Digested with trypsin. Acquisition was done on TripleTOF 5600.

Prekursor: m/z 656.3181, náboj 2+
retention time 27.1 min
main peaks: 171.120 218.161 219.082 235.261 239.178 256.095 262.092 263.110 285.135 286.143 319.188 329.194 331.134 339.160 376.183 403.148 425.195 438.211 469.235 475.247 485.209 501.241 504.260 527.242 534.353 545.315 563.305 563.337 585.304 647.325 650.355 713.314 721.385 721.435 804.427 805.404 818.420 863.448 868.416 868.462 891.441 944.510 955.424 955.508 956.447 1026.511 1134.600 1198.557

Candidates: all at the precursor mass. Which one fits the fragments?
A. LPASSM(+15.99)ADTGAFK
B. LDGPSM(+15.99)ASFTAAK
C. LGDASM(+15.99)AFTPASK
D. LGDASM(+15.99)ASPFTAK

LGDASM(+15.99)ASPFTAK, option D. Counting the matched b and y ions gives 1 for A, 3 for B, 8 for C and 10 for D.

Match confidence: very high, 99%
Fragment assignments: b2 (171.120), b3 (286.143), y3 (319.188), b4-H2O (339.160), y9-H2O++ (469.235), b6-CH4SO (527.242), y5-H2O (545.315), y5 (563.305), precursor-H2O++ (647.325), y6 (650.355), y7 (721.385), y8-CH4SO (804.427), y8 (868.416), y9 (955.424), y10 (1026.511), y12 (1198.557)